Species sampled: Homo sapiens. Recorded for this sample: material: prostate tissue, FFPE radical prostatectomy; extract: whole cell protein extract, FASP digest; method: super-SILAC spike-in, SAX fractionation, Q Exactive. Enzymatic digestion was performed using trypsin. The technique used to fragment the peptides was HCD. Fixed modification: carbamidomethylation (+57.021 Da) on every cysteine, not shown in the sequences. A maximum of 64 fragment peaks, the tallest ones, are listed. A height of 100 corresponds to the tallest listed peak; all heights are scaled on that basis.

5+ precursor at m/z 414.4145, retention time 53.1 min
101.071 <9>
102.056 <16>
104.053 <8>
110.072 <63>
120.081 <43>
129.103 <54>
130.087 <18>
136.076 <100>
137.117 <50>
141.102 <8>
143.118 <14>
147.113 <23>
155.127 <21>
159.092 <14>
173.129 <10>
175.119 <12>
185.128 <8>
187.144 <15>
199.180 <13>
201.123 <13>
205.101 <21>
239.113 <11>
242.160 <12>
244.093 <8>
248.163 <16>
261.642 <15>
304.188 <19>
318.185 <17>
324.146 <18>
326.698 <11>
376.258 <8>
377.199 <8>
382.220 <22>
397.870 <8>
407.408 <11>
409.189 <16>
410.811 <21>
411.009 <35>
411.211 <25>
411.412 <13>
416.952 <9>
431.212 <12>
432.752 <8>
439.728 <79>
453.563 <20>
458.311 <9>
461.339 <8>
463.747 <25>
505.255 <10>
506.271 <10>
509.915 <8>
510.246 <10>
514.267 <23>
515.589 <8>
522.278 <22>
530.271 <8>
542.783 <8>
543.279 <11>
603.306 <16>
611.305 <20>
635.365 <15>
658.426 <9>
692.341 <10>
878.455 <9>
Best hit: HRDILQDYTHEFHKTK [99%]
Modifications: none
Formula: C92H138N28O27
Calculated monoisotopic mass: 2067.0286 Da
Backbone bonds with an ion: 10 of 15
Protein match: Golgi SNAP receptor complex member 1 (GOSR1, O95249)
Residues: 111-126
Taxon: Homo sapiens
Stretches of unproven order: H1-D3, H10-H13
Peak annotations:
101.071 <9> = imm Q
102.056 <16> = imm E
104.053 <8> = none
110.072 <63> = imm H
120.081 <43> = imm F
129.103 <54> = y1-H2O+
130.087 <18> = y1-NH3+
136.076 <100> = imm Y
137.117 <50> = none
141.102 <8> = none
143.118 <14> = none
147.113 <23> = y1+
155.127 <21> = none
159.092 <14> = none
173.129 <10> = none
175.119 <12> = none
185.128 <8> = none
187.144 <15> = none
199.180 <13> = none
201.123 <13> = none
205.101 <21> = b3++
239.113 <11> = TH internal
242.160 <12> = none
244.093 <8> = QD internal
248.163 <16> = y2+
261.642 <15> = b4++
304.188 <19> = none
318.185 <17> = b5++
324.146 <18> = none
326.698 <11> = none
376.258 <8> = y3+
377.199 <8> = none
382.220 <22> = b6++
397.870 <8> = none
407.408 <11> = none
409.189 <16> = b3+
410.811 <21> = p-H2O^5
411.009 <35> = p-NH3^5
411.211 <25> = p-NH3^5 iso1
411.412 <13> = p-NH3^5 iso2
416.952 <9> = none
431.212 <12> = b7-NH3++
432.752 <8> = none
439.728 <79> = b7++
453.563 <20> = none
458.311 <9> = none
461.339 <8> = none
463.747 <25> = y7++
505.255 <10> = b4-NH3+
506.271 <10> = none
509.915 <8> = none
510.246 <10> = none
514.267 <23> = y8++
515.589 <8> = none
522.278 <22> = b4+
530.271 <8> = none
542.783 <8> = none
543.279 <11> = none
603.306 <16> = none
611.305 <20> = none
635.365 <15> = b5+
658.426 <9> = none
692.341 <10> = none
878.455 <9> = b7+